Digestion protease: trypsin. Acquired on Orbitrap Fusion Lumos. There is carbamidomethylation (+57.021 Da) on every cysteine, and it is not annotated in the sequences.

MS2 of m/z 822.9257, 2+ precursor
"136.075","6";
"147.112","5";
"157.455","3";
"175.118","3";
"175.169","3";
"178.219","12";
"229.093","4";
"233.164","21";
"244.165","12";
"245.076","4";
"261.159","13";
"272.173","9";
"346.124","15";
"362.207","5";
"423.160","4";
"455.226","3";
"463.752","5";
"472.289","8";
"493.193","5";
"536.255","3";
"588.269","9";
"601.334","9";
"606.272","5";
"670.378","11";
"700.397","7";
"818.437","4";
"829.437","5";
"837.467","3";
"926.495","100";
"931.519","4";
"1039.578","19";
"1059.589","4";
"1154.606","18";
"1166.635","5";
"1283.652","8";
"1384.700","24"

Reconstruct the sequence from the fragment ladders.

For precursor m/z 822.9257 and charge 2+: neutral mass 1643.837 Da.

y ladder, read from the C-terminal end, beginning with water plus a proton (19.018):
y1 175.118: +156.100 = R
y2 272.173: +97.055 = P
y4 472.289: +200.116 = a gap, perhaps L/I + S, or T + V
y5 601.334: +129.045 = E
y6 700.397: +99.063 = V
y7 829.437: +129.040 = E
y8 926.495: +97.058 = P
y9 1039.578: +113.083 = L/I
y10 1154.606: +115.028 = D
y11 1283.652: +129.046 = E
y12 1384.700: +101.048 = T
Difference between MH+ and the last y ion: 260.14 = a gap, perhaps F + L/I

b series | from N-terminus | start H+ (1.007):
b2 261.159: +260.152 = a gap, perhaps F + L/I
b3 362.207: +101.048 = T
b5 606.272: +244.065 = a gap, perhaps D + E

The steps fix {260.152}TEDLPEVE{200.116}PR, where a mass stands for residues that they leave open. I and L are not distinguished.

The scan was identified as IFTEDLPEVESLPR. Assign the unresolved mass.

260.152 = IF (calculated 260.152)
200.116 = SL (calculated 200.116)
Total: 1643.841 Da calculated, 1643.837 Da from the precursor.

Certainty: very high
Matched peaks: y1 +R = 175.118, y2 +P = 272.173, y4 +SL = 472.289, y5 +E = 601.334, y6 +V = 700.397, y7 +E = 829.437, y8 +P = 926.495, y8++ = 463.752, y9 +L = 1039.578, y10 +D = 1154.606, y11 +E = 1283.652, y12 +T = 1384.700, b2 +IF = 261.159, b3 +T = 362.207, b5 +ED = 606.272, b5-H2O = 588.269, a2 = 233.164, int ED = 245.076, int TED = 346.124, int FTED = 493.193